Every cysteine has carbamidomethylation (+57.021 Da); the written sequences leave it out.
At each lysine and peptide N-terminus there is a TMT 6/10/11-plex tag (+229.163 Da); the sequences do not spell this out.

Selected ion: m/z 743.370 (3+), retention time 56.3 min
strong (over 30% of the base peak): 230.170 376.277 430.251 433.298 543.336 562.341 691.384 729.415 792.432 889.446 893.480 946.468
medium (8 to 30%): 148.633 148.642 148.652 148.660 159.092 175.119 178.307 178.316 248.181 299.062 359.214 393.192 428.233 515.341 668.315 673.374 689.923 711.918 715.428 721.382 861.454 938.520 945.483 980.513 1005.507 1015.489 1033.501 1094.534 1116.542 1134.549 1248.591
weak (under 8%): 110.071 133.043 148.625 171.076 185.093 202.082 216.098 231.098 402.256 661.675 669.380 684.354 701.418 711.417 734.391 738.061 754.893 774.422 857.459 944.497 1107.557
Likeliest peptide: EAIWCGSTNSTTEEGK
Certainty: 99%
Could also be: none
Molecular formula: C88[13C]8H152N22[15N]2O34S; Calculated monoisotopic mass: 2227.0833 Da; Cleavages seen: 15 of 15; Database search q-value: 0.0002; Neutral mass: 2227.088 Da; Order taken from the database: none
Fragment matches: 376.277 [y1 +K], 433.298 [y2 +G], 562.341 [y3 +E], 691.384 [y4 +E], 792.432 [y5 +T], 893.480 [y6 +T], 980.513 [y7 +S], 359.214 [b1 +E], 430.251 [b2 +A], 543.336 [b3 +I], 729.415 [b4 +W], 889.446 [b5 +C], 946.468 [b6 +G], 1033.501 [b7 +S], 1134.549 [b8 +T], 1248.591 [b9 +N], 673.374 [y4-H2O], 774.422 [y5-H2O], 1015.489 [b7-H2O], 1116.542 [b8-H2O], 402.256 [a2], 515.341 [a3], 701.418 [a4], 861.454 [a5], 1005.507 [a7], 202.082 [internal NS], 216.098 [internal TN], 231.098 [internal TE], 133.043 [imm. C(cam)], 159.092 [imm. W], 230.170 [tag ion]

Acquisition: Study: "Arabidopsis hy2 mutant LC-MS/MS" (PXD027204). The sample was taken from Arabidopsis thaliana. Sample conditions: strain: Col-4; material: seedlings; genotype: wild type; medium: half-strength Murashige and Skoog, 1% sucrose, agar; fraction: 5. Enzyme: trypsin. Which instrument and fragmentation? Orbitrap Fusion Lumos and HCD.